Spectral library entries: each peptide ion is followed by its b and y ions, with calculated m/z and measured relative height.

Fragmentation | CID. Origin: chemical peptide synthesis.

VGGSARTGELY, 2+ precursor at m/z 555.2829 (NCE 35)
182.081 220 y1
214.119 20 b3
295.165 320 y2
301.151 30 b4
343.683 30 b8^2+
372.188 50 b5
408.204 110 b9^2+
424.208 20 y3
464.746 999 b10^2+
477.238 130 y9^2+
481.229 20 y4
505.749 120 y10^2+
528.289 270 b6
582.277 130 y5
629.337 100 b7
686.358 100 b8
738.378 160 y6
809.415 160 y7
815.401 789 b9
896.447 70 y8
928.485 839 b10
953.469 200 y9
1010.490 200 y10

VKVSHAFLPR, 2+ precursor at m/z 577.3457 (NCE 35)
175.119 20 y1
228.171 180 b2
272.172 200 y2
327.239 160 b3
370.714 180 y6^2+
385.256 160 y3
414.271 160 b4
463.764 579 y8^2+
527.811 380 y9^2+
532.324 380 y4
551.330 280 b5
603.361 460 y5
622.367 160 b6
740.420 440 y6
769.436 120 b7
827.452 999 y7
882.520 220 b8
926.521 939 y8
979.572 40 b9

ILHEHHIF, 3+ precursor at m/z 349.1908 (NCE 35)
166.086 80 y1
227.175 50 b2
277.148 20 y4^2+
279.170 40 y2
364.234 10 b3
384.201 170 b6^2+
410.198 310 y6^2+
440.743 190 b7^2+
466.741 999 y7^2+
682.331 10 y5
767.395 10 b6

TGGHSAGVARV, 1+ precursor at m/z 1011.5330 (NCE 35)
345.224 30 y3
353.157 50 b4
440.189 200 b5
501.314 90 y5
511.226 200 b6
568.247 220 b7
572.352 140 y6
659.383 210 y7
667.316 460 b8
738.353 470 b9
796.442 150 y8
853.464 140 y9
894.454 999 b10
910.485 90 y10

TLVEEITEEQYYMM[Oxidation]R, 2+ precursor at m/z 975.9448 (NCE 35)
322.154 60 y2
443.250 40 b4
453.195 370 y3
518.715 40 y7^2+
572.293 130 b5
583.236 90 y8^2+
616.258 799 y4
633.760 50 y9^2+
685.377 300 b6
690.302 50 y10^2+
754.823 40 y11^2+
779.321 729 y5
786.424 220 b7
819.345 170 y12^2+
868.879 190 y13^2+
907.380 629 y6
915.467 200 b8
925.421 60 y14^2+
1036.423 839 y7
1044.510 200 b9
1165.465 599 y8
1172.568 280 b10
1266.513 999 y9
1335.631 639 b11
1379.597 230 y10
1498.695 390 b12
1508.640 120 y11
1629.735 110 b13
1637.682 60 y12
1736.751 20 y13
1776.771 60 b14